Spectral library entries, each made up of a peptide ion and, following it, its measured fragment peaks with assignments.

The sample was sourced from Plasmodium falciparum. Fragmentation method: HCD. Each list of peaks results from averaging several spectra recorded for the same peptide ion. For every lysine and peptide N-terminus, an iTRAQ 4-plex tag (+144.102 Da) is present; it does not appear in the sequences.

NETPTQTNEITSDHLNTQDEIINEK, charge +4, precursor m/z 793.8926
101.0713	10	Imm-Q
102.0554	10	Imm-E
110.0717	52	Imm-H
129.1027	20	?
136.0761	17	?
145.1083	26	tag ion
145.1143	7	?
147.1133	8	?
175.1197	17	?
212.1040	7	int. TQ-H2O
215.1400	7	int. IT
216.0988	16	int. TN
225.0993	7	?
226.0832	9	int. NE-H2O
228.1354	8	int. LN
228.1824	10	?
230.1143	6	int. TQ
244.0940	14	int. NE
245.0780	9	int. DE
246.1567	6	?
251.1514	6	int. HL
259.1533	18	b1+
276.1023	9	?
278.1143	6	?
291.2162	100	y1+
308.1749	6	?
313.1520	10	?
327.1309	6	int. TNE-H2O
335.1711	9	?
340.1280	6	int. SDH
345.1414	11	int. TNE
371.1573	6	?
377.1956	6	?
386.2164	7	?
388.1962	18	b2+
399.2017	6	?
402.2489	18	y2-H2O+
404.3003	12	?
405.2594	11	?
419.2034	6	?
420.2595	31	y2+
421.1853	9	?
425.2160	6	?
441.1748	8	int. TSDH
445.2176	10	?
449.7254	7	?
453.2109	12	int. SDHL
454.2794	34	?
459.2702	7	?
471.2338	30	b3-H2O+
485.3225	6	?
490.2473	14	?
517.2761	19	y3-NH3+
534.3029	88	y3+
535.3413	8	?
545.2709	9	?
552.2820	7	?
554.2582	13	?
580.2736	16	?
591.8549	13	?
592.3564	15	?
647.3875	72	y4+
649.3856	9	?
649.8685	7	?
652.3116	7	?
653.3023	6	?
657.3643	10	?
658.3561	7	?
669.3376	16	b5-H2O+
687.3455	18	b5+
707.3845	6	?
745.3867	6	?
751.4923	10	?
760.4723	15	y5+
771.3732	7	?
772.4442	7	?
787.4055	7	a6+
788.0620	6	?
797.4067	6	?
815.4069	22	b6+
887.4625	6	?
889.5187	6	y6+
898.4479	6	b7-H2O+
908.4525	8	?
970.4667	8	b16++
1004.5495	9	y7+
1012.4359	10	?
1034.5314	18	?
1094.5159	18	?
1125.5245	7	?
1133.6102	10	?
1142.5282	9	b19++
1156.6096	13	?
1159.5345	11	b9+
1165.5504	13	?
1166.5570	14	?
1198.5424	6	b20-NH3++
1207.0503	7	b20++
1207.5522	12	b20++ isotope
1278.6187	6	?
Confidence in the match: 0.99

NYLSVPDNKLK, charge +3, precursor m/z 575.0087
110.0713	18	?
129.1025	6	?
136.0758	28	Imm-Y
145.1085	29	tag ion
145.1144	7	?
159.0920	4	?
159.1132	5	?
162.1359	4	?
163.1197	4	?
175.1083	6	?
175.1189	14	?
199.1810	4	?
201.1238	5	int. LS
211.1451	4	?
215.1393	11	?
228.1817	7	?
229.1556	4	?
230.1995	7	?
231.1579	5	a1+
244.1298	5	?
249.1603	8	int. YL-CO
250.1186	14	?
258.1941	9	?
259.1524	21	b1+
261.1277	5	?
277.1561	4	int. YL
278.1141	11	?
279.1349	8	?
282.1823	5	?
291.2153	46	y1+
301.1151	5	?
301.2006	6	?
317.1915	4	?
319.1944	5	?
338.7537	6	y3++
345.2268	4	?
346.1766	6	int. YLS-H2O
360.1962	10	?
364.1880	4	int. YLS
378.2492	5	?
382.2522	5	?
387.2627	7	?
391.1979	7	?
394.2224	5	a2+
394.7731	6	?
395.7737	100	y4++
404.2993	18	y2+
407.9426	4	?
422.2167	19	b2+
431.7511	8	?
440.7541	11	?
447.3072	5	?
454.2805	4	?
460.2197	7	?
462.2145	31	?
478.2300	4	?
500.3249	6	int. NKL
501.3184	7	?
501.8136	63	y6++
507.3056	6	a3+
514.7897	4	?
535.3006	23	b3+
551.3502	4	y7++
553.3668	4	?
563.5963	5	?
563.8424	7	?
565.8097	5	?
568.6703	4	?
569.0054	6	parent-H2O+++
569.3393	10	parent-NH3+++
570.3343	4	?
594.8646	12	y8++
599.3281	5	int. PDNK
604.3223	19	b4-H2O+
622.3316	16	b4+
636.3604	10	?
646.4379	7	?
651.4073	9	y9++
654.3986	4	?
673.3878	5	?
703.3918	13	b5-H2O+
712.4144	6	int. PDNKL
715.4169	4	?
721.4014	5	b5+
724.4241	5	y10-NH3++
732.9343	6	y10++
733.4422	6	y10++ isotope
788.4540	5	?
789.9591	23	?
790.5428	8	y4+
795.9456	6	?
858.5154	13	?
871.5688	4	?
905.5668	4	y5+
933.4802	10	b7+
1000.6195	5	?
1002.6236	47	y6+
1003.5361	4	?
1004.5166	9	?
1188.7238	10	y8+
Confidence in the match: 0.99